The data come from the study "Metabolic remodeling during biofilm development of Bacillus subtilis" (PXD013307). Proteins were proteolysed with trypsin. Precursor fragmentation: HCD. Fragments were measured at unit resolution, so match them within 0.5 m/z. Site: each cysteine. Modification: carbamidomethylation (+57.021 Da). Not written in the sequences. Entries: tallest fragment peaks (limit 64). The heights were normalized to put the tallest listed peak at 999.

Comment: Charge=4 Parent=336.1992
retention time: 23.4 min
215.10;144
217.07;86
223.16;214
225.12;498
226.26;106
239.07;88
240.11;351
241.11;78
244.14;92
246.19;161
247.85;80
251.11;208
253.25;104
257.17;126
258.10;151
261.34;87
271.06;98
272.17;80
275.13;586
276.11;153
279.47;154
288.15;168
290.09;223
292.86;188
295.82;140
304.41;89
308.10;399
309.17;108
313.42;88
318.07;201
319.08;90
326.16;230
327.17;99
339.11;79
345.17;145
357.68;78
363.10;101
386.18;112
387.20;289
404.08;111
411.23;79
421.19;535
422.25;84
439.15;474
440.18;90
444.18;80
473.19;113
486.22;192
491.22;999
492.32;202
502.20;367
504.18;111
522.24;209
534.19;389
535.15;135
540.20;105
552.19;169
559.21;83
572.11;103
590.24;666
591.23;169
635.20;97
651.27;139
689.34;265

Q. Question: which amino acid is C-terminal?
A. K (lysine).

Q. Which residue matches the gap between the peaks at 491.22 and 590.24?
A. Gap of 99.02 observed, consistent with residue mass 99.07 for valine (V).

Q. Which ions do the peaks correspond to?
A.
275.13,y2+
491.22,y4+
590.24,y5+
689.34,y6+
345.17,y6++
326.16,b3+
439.15,b4+
540.20,b5+
534.19,b10++
257.17,y2-H2O+
258.10,y2-NH3+
386.18,y3-H2O+
387.20,y3-NH3+
473.19,y4-H2O+
308.10,b3-H2O+
421.19,b4-H2O+
522.24,b5-H2O+
411.23,a4+
422.25,b4-H2O+ iso1
440.18,b4+ iso1
492.32,y4+ iso1
591.23,y5+ iso1

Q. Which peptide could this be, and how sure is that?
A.
* TSHITIVVSEKK: almost certain

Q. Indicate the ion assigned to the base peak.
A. m/z 491.22 = y4+; the last 4 residues (SEKK), charge 1+.

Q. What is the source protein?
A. Large ribosomal subunit protein uL22 (rplV, P42060), residues 100 to 111.

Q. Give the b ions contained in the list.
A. b3, b4, b5 and b10.